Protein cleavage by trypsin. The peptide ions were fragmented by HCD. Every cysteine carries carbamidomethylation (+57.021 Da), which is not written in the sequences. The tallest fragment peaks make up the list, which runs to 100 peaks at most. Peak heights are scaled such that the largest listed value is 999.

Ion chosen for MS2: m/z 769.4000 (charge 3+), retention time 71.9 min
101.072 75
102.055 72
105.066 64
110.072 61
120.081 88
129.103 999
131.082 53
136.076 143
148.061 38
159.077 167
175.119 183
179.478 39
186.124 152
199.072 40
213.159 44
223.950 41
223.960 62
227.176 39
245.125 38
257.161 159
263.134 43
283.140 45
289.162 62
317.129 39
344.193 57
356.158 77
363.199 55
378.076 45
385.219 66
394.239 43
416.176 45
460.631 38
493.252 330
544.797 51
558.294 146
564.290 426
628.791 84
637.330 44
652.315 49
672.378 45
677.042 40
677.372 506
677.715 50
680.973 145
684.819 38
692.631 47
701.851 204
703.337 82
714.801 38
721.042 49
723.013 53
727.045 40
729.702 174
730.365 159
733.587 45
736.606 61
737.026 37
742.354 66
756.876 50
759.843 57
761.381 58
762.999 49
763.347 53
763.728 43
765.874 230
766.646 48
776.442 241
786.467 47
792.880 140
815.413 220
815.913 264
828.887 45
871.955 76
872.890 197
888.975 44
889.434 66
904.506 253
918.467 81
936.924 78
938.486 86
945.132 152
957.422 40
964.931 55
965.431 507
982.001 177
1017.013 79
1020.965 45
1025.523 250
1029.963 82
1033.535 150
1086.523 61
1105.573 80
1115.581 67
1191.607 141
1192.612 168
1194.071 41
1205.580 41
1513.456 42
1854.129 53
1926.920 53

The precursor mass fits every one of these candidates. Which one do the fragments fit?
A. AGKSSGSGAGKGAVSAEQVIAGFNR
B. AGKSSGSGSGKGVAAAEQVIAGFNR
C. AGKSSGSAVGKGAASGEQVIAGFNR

Answer: A (AGKSSGSGAGKGAVSAEQVIAGFNR). The matched b and y ions number 22 for A, 18 for B and 18 for C.

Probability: 0.99
Fragment assignments: 101.072 is a2; 102.055 is Imm-E; 120.081 is b3-H2O++; 131.082 is internal SA-CO; 159.077 is internal SA; 175.119 is y1; 186.124 is internal GK; 213.159 is internal VI; 257.161 is b3; 289.162 is y2; 344.193 is b4; 416.176 is internal SAEQ; 493.252 is y4; 558.294 is b14++; 564.290 is y5; 637.330 is b16++; 677.372 is y6; 701.851 is b17++; 703.337 is b9; 742.354 is b10-H2O; 756.876 is b18-H2O++; 763.728 is precursor-NH3+++; 765.874 is b18++; 776.442 is y7; 815.413 is b19++; 815.913 is b19++ M+1; 871.955 is b20++; 904.506 is y8; 938.486 is y20++; 982.001 is y21++; 1017.013 is y22-NH3++; 1025.523 is y22++; 1033.535 is y9; 1115.581 is b14; 1191.607 is y11; 1192.612 is y11 M+1